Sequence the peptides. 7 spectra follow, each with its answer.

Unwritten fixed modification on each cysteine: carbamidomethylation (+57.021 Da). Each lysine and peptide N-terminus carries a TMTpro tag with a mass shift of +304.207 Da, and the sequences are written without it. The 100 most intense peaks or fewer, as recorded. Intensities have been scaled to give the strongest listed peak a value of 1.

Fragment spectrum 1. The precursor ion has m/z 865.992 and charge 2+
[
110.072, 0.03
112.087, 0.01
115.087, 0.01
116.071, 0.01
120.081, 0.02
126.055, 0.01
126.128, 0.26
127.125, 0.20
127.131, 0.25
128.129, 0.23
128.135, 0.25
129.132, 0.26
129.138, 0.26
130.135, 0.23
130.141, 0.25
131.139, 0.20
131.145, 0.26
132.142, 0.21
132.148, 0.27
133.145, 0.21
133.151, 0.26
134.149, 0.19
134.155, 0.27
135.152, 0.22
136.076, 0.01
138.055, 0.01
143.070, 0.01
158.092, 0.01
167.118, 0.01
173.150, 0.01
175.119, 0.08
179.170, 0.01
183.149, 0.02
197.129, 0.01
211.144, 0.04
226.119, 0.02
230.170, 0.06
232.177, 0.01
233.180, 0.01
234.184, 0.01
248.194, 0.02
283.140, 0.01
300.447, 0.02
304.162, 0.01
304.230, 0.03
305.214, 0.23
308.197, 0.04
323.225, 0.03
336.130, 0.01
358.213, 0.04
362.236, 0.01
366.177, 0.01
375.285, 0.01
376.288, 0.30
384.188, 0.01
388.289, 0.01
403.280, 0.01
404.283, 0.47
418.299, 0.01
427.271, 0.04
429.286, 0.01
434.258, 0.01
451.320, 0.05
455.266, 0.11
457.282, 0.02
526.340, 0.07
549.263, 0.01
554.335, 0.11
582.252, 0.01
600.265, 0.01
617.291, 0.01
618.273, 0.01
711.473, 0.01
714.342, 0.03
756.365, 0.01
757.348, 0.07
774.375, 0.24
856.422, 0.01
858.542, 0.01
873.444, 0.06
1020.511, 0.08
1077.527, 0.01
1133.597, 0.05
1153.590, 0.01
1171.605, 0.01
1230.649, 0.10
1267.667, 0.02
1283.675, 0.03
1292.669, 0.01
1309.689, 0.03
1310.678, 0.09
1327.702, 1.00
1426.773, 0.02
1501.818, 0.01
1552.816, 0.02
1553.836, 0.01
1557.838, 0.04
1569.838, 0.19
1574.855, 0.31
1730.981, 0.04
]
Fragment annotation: 175.119 y1 +R, 304.162 y2 +E, 549.263 y5 +GTS, 774.375 y7 +PQ, 873.444 y8 +V, 1020.511 y9 +F, 1133.597 y10 +L, 1230.649 y11 +P, 1327.702 y12 +P, 404.283 b1 +V, 711.473 b4 +PPL, 858.542 b5 +F, 158.092 y1-NH3, 756.365 y7-H2O, 757.348 y7-NH3, 856.422 y8-NH3, 1309.689 y12-H2O, 1310.678 y12-NH3, 376.288 a1, 1730.981 prec, 183.149 internal PL-CO, 197.129 internal VP, 211.144 internal PL, 226.119 internal PQ, 283.140 internal PQG, 308.197 internal PPL, 358.213 internal PLF, 384.188 internal PQGT, 455.266 internal PPLF, 457.282 internal PLFV, 554.335 internal PPLFV, 600.265 internal PQGTSE, 112.087 immonium R-NH3, 120.081 immonium F, 305.214 tag ion, 126.128 reporter ion, 127.125 reporter ion, 127.131 reporter ion, 128.129 reporter ion, 128.135 reporter ion, 129.132 reporter ion, 129.138 reporter ion, 130.135 reporter ion, 130.141 reporter ion, 131.139 reporter ion, 131.145 reporter ion, 132.142 reporter ion, 132.148 reporter ion, 133.145 reporter ion, 133.151 reporter ion, 134.149 reporter ion, 134.155 reporter ion, 135.152 reporter ion
Rank 1: VPPLFVPQGTSER (high)

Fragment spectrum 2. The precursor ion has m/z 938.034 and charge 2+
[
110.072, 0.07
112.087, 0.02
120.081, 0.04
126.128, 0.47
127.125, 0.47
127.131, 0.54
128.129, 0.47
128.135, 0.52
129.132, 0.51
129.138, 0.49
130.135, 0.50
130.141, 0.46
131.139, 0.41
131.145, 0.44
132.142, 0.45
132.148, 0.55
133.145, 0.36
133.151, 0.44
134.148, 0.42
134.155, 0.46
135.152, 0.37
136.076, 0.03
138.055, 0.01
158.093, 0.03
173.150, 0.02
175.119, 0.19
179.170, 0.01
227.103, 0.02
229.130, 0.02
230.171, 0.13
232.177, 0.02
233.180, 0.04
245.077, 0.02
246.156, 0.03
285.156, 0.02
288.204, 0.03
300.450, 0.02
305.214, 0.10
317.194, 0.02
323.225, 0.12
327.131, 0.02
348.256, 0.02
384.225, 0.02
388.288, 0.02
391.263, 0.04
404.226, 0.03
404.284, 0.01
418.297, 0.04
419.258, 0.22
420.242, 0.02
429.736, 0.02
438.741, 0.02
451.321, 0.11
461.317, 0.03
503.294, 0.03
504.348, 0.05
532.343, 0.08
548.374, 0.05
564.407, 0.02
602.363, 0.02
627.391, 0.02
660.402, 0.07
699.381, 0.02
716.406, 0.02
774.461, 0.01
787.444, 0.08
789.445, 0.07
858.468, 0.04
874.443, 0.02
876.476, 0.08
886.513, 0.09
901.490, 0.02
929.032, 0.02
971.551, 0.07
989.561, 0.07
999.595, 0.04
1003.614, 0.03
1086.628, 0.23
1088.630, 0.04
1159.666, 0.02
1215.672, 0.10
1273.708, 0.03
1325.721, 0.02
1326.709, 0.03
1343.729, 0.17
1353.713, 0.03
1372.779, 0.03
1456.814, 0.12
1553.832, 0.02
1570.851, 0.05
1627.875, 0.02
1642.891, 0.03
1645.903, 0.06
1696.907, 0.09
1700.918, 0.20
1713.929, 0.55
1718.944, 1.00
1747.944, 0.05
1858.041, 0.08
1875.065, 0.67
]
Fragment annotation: 175.119 y1 +R, 246.156 y2 +A, 317.194 y3 +A, 404.226 y4 +S, 503.294 y5 +V, 602.363 y6 +V, 716.406 y7 +N, 787.444 y8 +A, 886.513 y9 +V, 999.595 y10 +I, 1086.628 y11 +S, 1215.672 y12 +E, 1343.729 y13 +Q, 1456.814 y14 +I, 419.258 b1 +N, 532.343 b2 +I, 660.402 b3 +Q, 789.445 b4 +E, 876.476 b5 +S, 989.561 b6 +I, 1088.630 b7 +V, 1159.666 b8 +A, 1273.708 b9 +N, 1372.779 b10 +V, 158.093 y1-NH3, 229.130 y2-NH3, 699.381 y7-NH3, 1325.721 y13-H2O, 1326.709 y13-NH3, 858.468 b5-H2O, 971.551 b6-H2O, 391.263 a1, 504.348 a2, 929.032 prec-H2O++, 1875.065 prec, 285.156 internal VAN, 384.225 internal VANV, 112.087 immonium R-NH3, 305.214 tag ion, 126.128 reporter ion, 127.125 reporter ion, 127.131 reporter ion, 128.129 reporter ion, 128.135 reporter ion, 129.132 reporter ion, 129.138 reporter ion, 130.135 reporter ion, 130.141 reporter ion, 131.139 reporter ion, 131.145 reporter ion, 132.142 reporter ion, 132.148 reporter ion, 133.145 reporter ion, 133.151 reporter ion, 134.148 reporter ion, 134.155 reporter ion, 135.152 reporter ion
Rank 1: NIQESIVANVVSAAR (high)

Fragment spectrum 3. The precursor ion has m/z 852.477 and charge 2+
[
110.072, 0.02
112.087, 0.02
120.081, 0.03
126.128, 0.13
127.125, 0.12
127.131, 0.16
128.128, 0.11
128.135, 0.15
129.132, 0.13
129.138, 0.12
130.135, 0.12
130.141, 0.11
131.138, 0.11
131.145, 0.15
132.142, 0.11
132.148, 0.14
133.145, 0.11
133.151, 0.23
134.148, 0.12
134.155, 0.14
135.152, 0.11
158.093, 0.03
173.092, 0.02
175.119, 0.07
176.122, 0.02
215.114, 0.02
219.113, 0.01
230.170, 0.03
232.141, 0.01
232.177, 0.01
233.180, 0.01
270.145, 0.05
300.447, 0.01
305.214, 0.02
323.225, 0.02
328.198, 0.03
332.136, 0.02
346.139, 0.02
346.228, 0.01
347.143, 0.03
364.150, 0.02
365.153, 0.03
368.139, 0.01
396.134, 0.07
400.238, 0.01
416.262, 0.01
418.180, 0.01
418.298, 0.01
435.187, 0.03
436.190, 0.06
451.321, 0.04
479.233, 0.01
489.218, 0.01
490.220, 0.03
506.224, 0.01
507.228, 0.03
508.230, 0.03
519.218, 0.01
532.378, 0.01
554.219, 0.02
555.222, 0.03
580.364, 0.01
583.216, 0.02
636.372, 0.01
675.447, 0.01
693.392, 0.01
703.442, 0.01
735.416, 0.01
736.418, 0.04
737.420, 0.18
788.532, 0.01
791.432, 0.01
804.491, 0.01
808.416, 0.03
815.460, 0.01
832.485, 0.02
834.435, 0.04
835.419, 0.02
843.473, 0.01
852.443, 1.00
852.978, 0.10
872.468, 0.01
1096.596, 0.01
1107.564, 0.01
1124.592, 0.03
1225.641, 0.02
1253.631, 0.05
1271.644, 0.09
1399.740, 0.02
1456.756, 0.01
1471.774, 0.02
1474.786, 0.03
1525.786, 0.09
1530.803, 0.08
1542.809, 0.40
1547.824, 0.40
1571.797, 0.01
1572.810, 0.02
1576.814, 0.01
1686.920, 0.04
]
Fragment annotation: 451.321 y1 +K, 580.364 y2 +E, 872.468 y4 +YE, 418.298 b1 +I, 703.442 b3 +RE, 832.485 b4 +E, 1124.592 b6 +YE, 1253.631 b7 +E, 815.460 b4-NH3, 1107.564 b6-NH3, 675.447 a3, 804.491 a4, 1096.596 a6, 1225.641 a7, 843.473 prec-H2O++, 112.087 immonium R-NH3, 305.214 tag ion, 126.128 reporter ion, 127.125 reporter ion, 127.131 reporter ion, 128.128 reporter ion, 128.135 reporter ion, 129.132 reporter ion, 129.138 reporter ion, 130.135 reporter ion, 130.141 reporter ion, 131.138 reporter ion, 131.145 reporter ion, 132.142 reporter ion, 132.148 reporter ion, 133.145 reporter ion, 133.151 reporter ion, 134.148 reporter ion, 134.155 reporter ion, 135.152 reporter ion
Rank 1: IREEYEEK (fairly high)

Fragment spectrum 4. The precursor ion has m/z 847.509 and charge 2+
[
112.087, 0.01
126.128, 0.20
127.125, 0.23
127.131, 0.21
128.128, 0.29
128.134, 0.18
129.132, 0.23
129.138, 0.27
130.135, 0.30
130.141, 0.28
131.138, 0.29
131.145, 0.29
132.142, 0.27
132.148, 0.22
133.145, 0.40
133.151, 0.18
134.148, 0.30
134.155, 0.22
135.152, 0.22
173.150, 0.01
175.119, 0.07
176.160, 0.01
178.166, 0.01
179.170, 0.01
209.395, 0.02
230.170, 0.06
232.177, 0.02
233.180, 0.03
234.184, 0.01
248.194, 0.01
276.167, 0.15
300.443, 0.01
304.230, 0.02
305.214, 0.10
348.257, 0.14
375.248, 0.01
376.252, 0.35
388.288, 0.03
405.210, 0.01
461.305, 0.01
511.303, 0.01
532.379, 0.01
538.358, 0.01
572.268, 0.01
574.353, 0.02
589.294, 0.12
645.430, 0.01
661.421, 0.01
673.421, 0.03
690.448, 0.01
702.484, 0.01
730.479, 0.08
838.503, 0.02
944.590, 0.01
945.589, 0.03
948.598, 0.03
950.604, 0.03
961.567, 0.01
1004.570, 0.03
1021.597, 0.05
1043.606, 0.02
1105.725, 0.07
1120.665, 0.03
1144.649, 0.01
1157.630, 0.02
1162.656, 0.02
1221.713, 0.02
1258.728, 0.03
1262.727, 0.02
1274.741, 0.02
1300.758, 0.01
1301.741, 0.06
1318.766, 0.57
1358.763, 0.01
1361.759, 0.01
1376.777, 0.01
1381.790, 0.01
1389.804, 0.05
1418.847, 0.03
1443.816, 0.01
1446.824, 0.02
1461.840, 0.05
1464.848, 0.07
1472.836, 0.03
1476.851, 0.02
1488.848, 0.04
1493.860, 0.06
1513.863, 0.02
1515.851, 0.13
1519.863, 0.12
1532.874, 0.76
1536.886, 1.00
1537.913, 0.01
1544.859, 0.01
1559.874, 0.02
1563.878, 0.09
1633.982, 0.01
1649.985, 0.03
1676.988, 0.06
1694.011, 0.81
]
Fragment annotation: 175.119 y1 +R, 276.167 y2 +T, 405.210 y3 +E, 589.294 y5 +PS, 1021.597 y6 +K, 511.303 y6++, 1120.665 y7 +V, 1221.713 y8 +T, 1318.766 y9 +P, 376.252 b1 +A, 574.353 b3 +PT, 673.421 b4 +V, 1105.725 b5 +K, 1418.847 b8 +PSE, 572.268 y5-NH3, 1004.570 y6-NH3, 1300.758 y9-H2O, 1301.741 y9-NH3, 348.257 a1, 645.430 a4, 838.503 prec-H2O++, 1694.011 prec, 730.479 internal PTVK, 112.087 immonium R-NH3, 305.214 tag ion, 126.128 reporter ion, 127.125 reporter ion, 127.131 reporter ion, 128.128 reporter ion, 128.134 reporter ion, 129.132 reporter ion, 129.138 reporter ion, 130.135 reporter ion, 130.141 reporter ion, 131.138 reporter ion, 131.145 reporter ion, 132.142 reporter ion, 132.148 reporter ion, 133.145 reporter ion, 133.151 reporter ion, 134.148 reporter ion, 134.155 reporter ion, 135.152 reporter ion
Rank 1: APTVKPSETR (high)

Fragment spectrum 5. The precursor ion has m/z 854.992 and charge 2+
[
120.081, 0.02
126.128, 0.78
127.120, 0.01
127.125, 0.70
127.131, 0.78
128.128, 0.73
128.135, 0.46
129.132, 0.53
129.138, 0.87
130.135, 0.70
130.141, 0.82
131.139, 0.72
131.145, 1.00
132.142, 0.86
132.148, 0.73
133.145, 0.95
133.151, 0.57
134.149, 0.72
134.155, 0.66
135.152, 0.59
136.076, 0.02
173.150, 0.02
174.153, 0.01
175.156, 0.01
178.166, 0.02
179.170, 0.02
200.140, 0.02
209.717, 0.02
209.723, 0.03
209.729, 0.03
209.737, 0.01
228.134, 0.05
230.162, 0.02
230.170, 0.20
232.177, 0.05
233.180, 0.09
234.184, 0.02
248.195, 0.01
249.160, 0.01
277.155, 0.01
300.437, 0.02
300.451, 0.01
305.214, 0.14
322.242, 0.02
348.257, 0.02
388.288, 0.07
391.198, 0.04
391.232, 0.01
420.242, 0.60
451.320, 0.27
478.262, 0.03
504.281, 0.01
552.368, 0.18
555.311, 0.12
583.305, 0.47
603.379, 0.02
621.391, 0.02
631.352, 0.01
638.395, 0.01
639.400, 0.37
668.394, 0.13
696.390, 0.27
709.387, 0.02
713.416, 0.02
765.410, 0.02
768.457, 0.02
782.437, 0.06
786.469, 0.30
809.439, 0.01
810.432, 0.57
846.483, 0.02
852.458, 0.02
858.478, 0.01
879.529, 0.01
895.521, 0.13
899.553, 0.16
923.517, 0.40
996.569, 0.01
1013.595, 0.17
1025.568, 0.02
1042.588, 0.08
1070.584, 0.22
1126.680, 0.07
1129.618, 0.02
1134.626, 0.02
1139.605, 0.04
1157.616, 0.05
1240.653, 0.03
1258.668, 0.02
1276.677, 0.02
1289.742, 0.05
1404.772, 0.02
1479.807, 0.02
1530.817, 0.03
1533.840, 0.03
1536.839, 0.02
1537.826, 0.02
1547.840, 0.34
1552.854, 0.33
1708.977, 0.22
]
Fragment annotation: 451.320 y1 +K, 552.368 y2 +T, 639.400 y3 +S, 786.469 y4 +F, 899.553 y5 +L, 1013.595 y6 +N, 1126.680 y7 +I, 1289.742 y8 +Y, 420.242 b1 +D, 583.305 b2 +Y, 696.390 b3 +I, 810.432 b4 +N, 923.517 b5 +L, 1070.584 b6 +F, 1157.616 b7 +S, 1258.668 b8 +T, 621.391 y3-H2O, 768.457 y4-H2O, 996.569 y6-NH3, 1139.605 b7-H2O, 1240.653 b8-H2O, 555.311 a2, 668.394 a3, 782.437 a4, 895.521 a5, 1042.588 a6, 1129.618 a7, 846.483 prec-NH3++, 1708.977 prec, 200.140 internal IN-CO, 228.134 internal IN, 249.160 internal YI-CO, 277.155 internal YI, 391.198 internal YIN, 504.281 internal YINL, 120.081 immonium F, 136.076 immonium Y, 305.214 tag ion, 126.128 reporter ion, 127.120 reporter ion, 127.125 reporter ion, 127.131 reporter ion, 128.128 reporter ion, 128.135 reporter ion, 129.132 reporter ion, 129.138 reporter ion, 130.135 reporter ion, 130.141 reporter ion, 131.139 reporter ion, 131.145 reporter ion, 132.142 reporter ion, 132.148 reporter ion, 133.145 reporter ion, 133.151 reporter ion, 134.149 reporter ion, 134.155 reporter ion, 135.152 reporter ion
Rank 1: DYINLFSTK (high)

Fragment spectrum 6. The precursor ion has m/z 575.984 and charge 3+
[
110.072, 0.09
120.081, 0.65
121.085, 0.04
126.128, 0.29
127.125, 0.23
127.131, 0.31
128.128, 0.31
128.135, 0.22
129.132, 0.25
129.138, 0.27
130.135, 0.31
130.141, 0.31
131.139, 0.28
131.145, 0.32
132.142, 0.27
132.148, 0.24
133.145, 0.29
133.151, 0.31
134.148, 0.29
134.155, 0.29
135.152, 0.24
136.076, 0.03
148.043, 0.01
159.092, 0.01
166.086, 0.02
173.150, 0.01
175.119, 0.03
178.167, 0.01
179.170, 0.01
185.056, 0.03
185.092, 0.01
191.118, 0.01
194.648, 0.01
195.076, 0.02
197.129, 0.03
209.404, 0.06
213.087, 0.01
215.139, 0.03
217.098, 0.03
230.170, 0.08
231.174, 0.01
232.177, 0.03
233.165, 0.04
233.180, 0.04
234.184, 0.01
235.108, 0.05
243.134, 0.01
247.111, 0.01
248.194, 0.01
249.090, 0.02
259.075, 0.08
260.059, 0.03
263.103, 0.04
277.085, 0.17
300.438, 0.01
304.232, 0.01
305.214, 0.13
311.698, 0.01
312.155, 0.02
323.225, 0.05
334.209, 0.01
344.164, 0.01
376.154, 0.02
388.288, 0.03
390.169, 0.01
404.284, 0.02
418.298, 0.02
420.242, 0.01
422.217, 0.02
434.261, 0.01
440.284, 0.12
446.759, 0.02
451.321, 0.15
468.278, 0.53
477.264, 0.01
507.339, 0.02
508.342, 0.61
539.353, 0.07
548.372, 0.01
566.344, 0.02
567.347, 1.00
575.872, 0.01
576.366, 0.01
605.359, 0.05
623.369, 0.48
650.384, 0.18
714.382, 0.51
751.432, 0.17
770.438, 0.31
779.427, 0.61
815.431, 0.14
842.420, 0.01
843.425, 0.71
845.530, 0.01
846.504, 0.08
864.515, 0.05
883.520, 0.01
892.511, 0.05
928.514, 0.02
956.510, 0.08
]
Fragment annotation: 451.321 y1 +K, 508.342 y2 +G, 623.369 y3 +D, 770.438 y4 +F, 883.520 y5 +L, 468.278 b1 +Y, 567.347 b2 +V, 714.382 b3 +M[+15.9949], 843.425 b4 +E, 956.510 b5 +L, 605.359 y3-H2O, 650.384 b3-CH4SO, 779.427 b4-CH4SO, 892.511 b5-CH4SO, 440.284 a1, 539.353 a2, 815.431 a4, 928.514 a5, 215.139 internal EL-CO, 235.108 internal FD-CO, 243.134 internal EL, 247.111 internal VM[+15.9949], 249.090 internal M[+15.9949]E-CO, 259.075 internal M[+15.9949]E-H2O, 263.103 internal FD, 277.085 internal M[+15.9949]E, 376.154 internal VM[+15.9949]E, 390.169 internal M[+15.9949]EL, 120.081 immonium F, 136.076 immonium Y, 305.214 tag ion, 126.128 reporter ion, 127.125 reporter ion, 127.131 reporter ion, 128.128 reporter ion, 128.135 reporter ion, 129.132 reporter ion, 129.138 reporter ion, 130.135 reporter ion, 130.141 reporter ion, 131.139 reporter ion, 131.145 reporter ion, 132.142 reporter ion, 132.148 reporter ion, 133.145 reporter ion, 133.151 reporter ion, 134.148 reporter ion, 134.155 reporter ion, 135.152 reporter ion, 121.085 immonium F iso1
Rank 1: YVM[+15.9949]ELFDGK (high)

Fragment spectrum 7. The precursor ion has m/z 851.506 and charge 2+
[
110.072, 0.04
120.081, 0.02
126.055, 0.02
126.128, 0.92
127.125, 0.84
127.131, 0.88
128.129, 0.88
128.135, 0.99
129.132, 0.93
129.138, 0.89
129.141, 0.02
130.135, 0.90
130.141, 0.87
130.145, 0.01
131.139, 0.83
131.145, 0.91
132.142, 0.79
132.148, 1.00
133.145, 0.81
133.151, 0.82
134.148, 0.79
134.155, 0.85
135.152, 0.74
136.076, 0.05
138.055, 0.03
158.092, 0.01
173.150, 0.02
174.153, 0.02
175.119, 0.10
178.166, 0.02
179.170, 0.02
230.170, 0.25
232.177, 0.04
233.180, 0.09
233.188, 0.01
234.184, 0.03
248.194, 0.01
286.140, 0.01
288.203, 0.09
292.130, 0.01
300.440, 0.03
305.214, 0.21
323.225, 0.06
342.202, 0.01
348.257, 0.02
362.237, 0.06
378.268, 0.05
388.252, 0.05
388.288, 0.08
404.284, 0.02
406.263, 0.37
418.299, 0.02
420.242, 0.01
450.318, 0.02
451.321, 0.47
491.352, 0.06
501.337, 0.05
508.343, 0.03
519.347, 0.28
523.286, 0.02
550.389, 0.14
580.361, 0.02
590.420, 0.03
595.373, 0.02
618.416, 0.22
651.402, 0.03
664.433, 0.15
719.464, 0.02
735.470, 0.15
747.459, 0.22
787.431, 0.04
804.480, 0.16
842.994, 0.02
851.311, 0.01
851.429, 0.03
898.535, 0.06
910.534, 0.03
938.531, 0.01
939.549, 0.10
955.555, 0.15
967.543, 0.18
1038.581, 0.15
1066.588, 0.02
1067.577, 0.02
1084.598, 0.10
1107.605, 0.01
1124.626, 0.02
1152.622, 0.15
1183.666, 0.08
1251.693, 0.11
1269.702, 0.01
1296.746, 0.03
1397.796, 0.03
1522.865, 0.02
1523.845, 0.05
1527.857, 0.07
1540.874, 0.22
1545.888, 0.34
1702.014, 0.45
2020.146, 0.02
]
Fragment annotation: 451.321 y1 +K, 550.389 y2 +V, 664.433 y3 +N, 735.470 y4 +A, 898.535 y5 +Y, 955.555 y6 +G, 1084.598 y7 +E, 1183.666 y8 +V, 1296.746 y9 +I, 406.263 b1 +T, 519.347 b2 +I, 618.416 b3 +V, 747.459 b4 +E, 804.480 b5 +G, 967.543 b6 +Y, 1038.581 b7 +A, 1152.622 b8 +N, 1251.693 b9 +V, 938.531 y6-NH3, 1066.588 y7-H2O, 1067.577 y7-NH3, 501.337 b2-H2O, 378.268 a1, 491.352 a2, 590.420 a3, 719.464 a4, 939.549 a6, 1124.626 a8, 842.994 prec-NH3++, 1702.014 prec, 286.140 internal VEG, 292.130 internal GYA, 342.202 internal IVE, 136.076 immonium Y, 305.214 tag ion, 126.128 reporter ion, 127.125 reporter ion, 127.131 reporter ion, 128.129 reporter ion, 128.135 reporter ion, 129.132 reporter ion, 129.138 reporter ion, 129.141 reporter ion, 130.135 reporter ion, 130.141 reporter ion, 130.145 reporter ion, 131.139 reporter ion, 131.145 reporter ion, 132.142 reporter ion, 132.148 reporter ion, 133.145 reporter ion, 133.151 reporter ion, 134.148 reporter ion, 134.155 reporter ion, 135.152 reporter ion
Rank 1: TIVEGYANVK (high)

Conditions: Sample organism: Homo sapiens. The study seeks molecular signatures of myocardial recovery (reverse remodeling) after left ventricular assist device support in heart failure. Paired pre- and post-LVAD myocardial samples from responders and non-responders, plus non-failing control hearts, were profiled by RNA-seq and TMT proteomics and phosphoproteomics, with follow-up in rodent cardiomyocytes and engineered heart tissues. The digest was prepared with trypsin. Spectra from Q Exactive HF-X. Multiply charged fragments may be listed at their singly charged m/z, since the data were charge-deconvoluted.